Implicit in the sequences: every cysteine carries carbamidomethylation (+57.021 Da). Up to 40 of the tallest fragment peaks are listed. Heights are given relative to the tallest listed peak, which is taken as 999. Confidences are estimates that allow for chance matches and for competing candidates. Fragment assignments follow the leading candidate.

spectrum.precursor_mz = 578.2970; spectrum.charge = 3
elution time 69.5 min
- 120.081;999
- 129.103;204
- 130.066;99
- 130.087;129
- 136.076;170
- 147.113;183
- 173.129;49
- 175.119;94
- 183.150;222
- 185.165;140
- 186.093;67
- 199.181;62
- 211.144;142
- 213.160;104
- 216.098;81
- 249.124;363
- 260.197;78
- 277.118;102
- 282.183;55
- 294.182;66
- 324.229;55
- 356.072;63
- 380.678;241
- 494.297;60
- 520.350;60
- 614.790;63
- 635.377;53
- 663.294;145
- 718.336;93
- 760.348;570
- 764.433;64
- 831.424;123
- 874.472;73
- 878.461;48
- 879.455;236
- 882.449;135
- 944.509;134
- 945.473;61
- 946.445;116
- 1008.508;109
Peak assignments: 147.11 y1; 663.29 y6; 760.35 y7; 380.68 y7²⁺; 211.14 b2; 324.23 b3; 874.47 b8; 129.10 y1-H2O; 130.09 y1-NH3; 494.30 b5-H2O; 183.15 a2; 216.10 int(SQ); 249.12 int(TF); 120.08 immonium F
Matches:
1) PLLSTFSQVPGSENEK 90%
Modifications: none | Elemental formula: C76H121N19O27 | Calculated mass: 1731.8679 Da | Bond coverage: 6 of 15 | Protein: THO complex subunit 1 (THOC1, Q96FV9) | Taxon: Homo sapiens | Order taken from the database: P1-L2, S4-Q8, G11-E15

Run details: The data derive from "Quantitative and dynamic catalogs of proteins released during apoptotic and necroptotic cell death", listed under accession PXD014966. This sample is of Homo sapiens origin. Recorded for this sample: time: 7 h; method: label-free. Digestion was done with trypsin. Dissociation method: HCD.